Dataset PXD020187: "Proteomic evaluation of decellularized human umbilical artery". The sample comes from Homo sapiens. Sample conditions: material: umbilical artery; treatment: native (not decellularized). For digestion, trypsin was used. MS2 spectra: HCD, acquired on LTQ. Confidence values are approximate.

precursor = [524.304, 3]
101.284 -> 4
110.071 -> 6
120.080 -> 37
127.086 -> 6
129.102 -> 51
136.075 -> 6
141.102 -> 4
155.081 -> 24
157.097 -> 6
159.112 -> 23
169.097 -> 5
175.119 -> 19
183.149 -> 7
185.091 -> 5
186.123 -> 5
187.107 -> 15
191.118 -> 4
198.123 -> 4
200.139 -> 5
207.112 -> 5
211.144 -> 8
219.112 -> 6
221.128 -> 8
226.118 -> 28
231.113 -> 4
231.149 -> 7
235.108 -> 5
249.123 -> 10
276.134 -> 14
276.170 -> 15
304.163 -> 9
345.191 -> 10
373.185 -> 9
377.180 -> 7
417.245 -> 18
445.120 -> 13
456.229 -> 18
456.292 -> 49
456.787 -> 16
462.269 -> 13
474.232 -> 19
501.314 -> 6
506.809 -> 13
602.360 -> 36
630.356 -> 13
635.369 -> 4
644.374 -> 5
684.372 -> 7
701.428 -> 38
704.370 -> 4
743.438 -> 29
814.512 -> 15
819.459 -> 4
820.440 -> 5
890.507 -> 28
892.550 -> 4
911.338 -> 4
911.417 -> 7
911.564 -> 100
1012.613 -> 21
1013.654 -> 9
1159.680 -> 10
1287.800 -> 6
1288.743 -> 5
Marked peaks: 175.119 y1, 304.163 y2, 417.245 y3, 602.360 y4, 701.428 y5, 814.512 y6, 911.564 y7, 1012.613 y8, 506.809 y8++, 1159.680 y9, 644.374 y11++, 462.269 y12+++, 187.107 b2, 635.369 y11-H2O++, 169.097 b2-H2O, 159.112 a2, 127.086 internal PG-CO, 155.081 internal PG, 157.097 internal SP-CO, 183.149 internal PL-CO, 185.091 internal SP, 191.118 internal AF-CO, 211.144 internal PL, 219.112 internal AF, 221.128 internal FT-CO, 226.118 internal PGA, 231.113 internal FT-H2O, 249.123 internal FT, 276.134 internal GAF, 373.185 internal PGAF, 377.180 internal GAFT, 474.232 internal PGAFT, 120.080 immonium F
Sequence: VSPGAFTPLVK(cam)LER
ID confidence: 90%
Not ruled out: n/a
PTMs: carbamidomethylation on K11; Chemical formula: C72H119N19O20; Theoretical neutral mass: 1569.8879 Da; Share of listed intensity explained: 61%; Bonds covered: 11 of 13